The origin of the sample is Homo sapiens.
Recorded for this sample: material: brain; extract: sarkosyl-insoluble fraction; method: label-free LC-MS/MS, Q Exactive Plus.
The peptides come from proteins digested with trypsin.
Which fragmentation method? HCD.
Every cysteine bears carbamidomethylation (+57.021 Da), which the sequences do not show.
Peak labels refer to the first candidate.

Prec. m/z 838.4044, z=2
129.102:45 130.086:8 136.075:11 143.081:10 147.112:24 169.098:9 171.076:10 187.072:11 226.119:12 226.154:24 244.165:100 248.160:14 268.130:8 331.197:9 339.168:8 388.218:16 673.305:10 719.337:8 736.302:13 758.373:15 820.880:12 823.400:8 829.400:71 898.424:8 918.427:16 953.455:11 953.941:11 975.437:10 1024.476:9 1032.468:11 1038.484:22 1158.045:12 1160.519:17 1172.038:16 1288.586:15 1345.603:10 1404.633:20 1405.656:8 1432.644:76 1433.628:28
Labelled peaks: 147.112 = y1 +K, 244.165 = y2 +P, 331.197 = y3 +S, 388.218 = y4 +G, 758.373 = y8, 918.427 = b8, 975.437 = b9 +G, 1032.468 = b10 +G, 1160.519 = b11 +Q, 1288.586 = b12 +Q, 1345.603 = b13 +G, 673.305 = b13++, 1432.644 = b14 +S, 129.102 = y1-H2O, 130.086 = y1-NH3, 226.154 = y2-H2O, 171.076 = a2, 829.400 = precursor-H2O++, 136.075 = Y immonium
Peptide matches:
1) (pyro)-QSAYERSLGGQQGSPK [99%]
Calculated mass: 1674.7962 Da
Precursor error: -1.1 ppm
Backbone bonds with an ion: 8 of 15
Taxon: Homo sapiens
Stretches of unproven order: Q1-L8